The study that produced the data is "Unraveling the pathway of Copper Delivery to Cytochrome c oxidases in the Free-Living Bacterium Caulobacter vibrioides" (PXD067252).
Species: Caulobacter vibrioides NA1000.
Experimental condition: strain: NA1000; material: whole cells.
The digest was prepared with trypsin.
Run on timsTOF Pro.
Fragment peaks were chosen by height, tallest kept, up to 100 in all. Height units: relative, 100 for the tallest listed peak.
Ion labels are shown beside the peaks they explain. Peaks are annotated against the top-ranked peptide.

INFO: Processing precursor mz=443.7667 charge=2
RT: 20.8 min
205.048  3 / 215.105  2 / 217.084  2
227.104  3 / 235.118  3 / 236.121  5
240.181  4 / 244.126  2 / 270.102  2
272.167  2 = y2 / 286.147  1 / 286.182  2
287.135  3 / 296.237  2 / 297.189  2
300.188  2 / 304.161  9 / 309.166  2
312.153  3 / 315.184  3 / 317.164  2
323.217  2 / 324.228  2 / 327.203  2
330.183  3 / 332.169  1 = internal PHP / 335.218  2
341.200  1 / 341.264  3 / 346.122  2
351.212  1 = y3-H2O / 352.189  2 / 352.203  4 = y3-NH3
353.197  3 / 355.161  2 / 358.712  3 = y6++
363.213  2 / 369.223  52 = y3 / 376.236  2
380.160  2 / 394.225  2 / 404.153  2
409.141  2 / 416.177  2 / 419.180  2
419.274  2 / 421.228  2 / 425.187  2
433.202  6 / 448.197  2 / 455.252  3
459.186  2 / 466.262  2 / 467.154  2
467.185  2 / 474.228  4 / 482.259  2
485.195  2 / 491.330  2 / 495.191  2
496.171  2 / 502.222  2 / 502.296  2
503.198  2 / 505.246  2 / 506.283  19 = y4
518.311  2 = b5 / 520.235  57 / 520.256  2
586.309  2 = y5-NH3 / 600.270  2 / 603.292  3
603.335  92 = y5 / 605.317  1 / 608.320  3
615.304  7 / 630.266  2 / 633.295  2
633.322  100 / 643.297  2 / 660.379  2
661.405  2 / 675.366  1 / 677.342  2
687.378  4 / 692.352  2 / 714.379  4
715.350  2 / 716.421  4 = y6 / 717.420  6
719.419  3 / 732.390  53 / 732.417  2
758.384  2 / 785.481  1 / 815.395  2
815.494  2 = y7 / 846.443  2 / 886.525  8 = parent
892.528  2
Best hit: AVLPHPPR
Confidence in the match: secure
Modifications: none | Elemental formula: C41H67N13O9 | Monoisotopic mass: 885.5185 Da | Mass error: +0.4 ppm | Protein: Cobaltochelatase subunit CobT (CCNA_00708, A0A0H3C7M1) | Location: 45-52
Likely co-fragmented peptide: GVVLSEER/2 at m/z 444.74, with y2 304.161, y3 433.202, y4 520.235, y5 633.322, y6 732.390